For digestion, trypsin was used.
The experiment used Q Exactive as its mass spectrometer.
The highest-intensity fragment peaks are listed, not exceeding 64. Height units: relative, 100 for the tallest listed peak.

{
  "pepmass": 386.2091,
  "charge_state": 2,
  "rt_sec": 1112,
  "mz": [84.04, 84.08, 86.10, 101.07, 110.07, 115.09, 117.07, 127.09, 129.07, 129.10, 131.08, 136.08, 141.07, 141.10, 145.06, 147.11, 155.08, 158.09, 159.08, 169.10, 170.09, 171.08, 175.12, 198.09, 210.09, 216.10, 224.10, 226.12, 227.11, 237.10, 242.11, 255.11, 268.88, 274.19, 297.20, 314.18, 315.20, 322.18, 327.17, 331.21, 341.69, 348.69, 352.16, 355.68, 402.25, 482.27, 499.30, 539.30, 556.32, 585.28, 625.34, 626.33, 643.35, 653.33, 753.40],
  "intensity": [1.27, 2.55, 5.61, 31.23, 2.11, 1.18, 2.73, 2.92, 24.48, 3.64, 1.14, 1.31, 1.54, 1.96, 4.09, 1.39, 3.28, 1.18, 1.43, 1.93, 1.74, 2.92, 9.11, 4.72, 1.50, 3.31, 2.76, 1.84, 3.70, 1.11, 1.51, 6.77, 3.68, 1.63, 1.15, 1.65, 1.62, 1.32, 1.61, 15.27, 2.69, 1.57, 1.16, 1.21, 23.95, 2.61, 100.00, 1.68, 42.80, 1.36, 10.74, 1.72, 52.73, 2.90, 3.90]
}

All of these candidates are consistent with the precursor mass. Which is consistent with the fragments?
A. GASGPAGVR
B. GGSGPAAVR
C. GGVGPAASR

Answer: A
Totals of matched b and y ions: 10 for A, 2 for B and 1 for C.

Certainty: 99%
Peak identities:
y1: 175.12
y2: 274.19
y3: 331.21
y4: 402.25
y5: 499.30
y6: 556.32
y7: 643.35
y7²⁺: 322.18
b2: 129.07
b3: 216.10
y1-NH3: 158.09
y3-NH3: 314.18
y5-NH3: 482.27
y6-NH3: 539.30
y7-H2O: 625.34
y7-NH3: 626.33
y8-H2O²⁺: 348.69
b3-H2O: 198.09
b4-H2O: 255.11
b5-H2O: 352.16
a2: 101.07
internal-SG-CO: 117.07
internal-GP-CO: 127.09
internal-AS-CO: 131.08
internal-AS-H2O: 141.07
internal-PA-CO: 141.10
internal-SG: 145.06
internal-GP: 155.08
internal-AS: 159.08
internal-PA: 169.10
internal-SGP-H2O: 224.10
internal-GPA: 226.12
internal-SGP: 242.11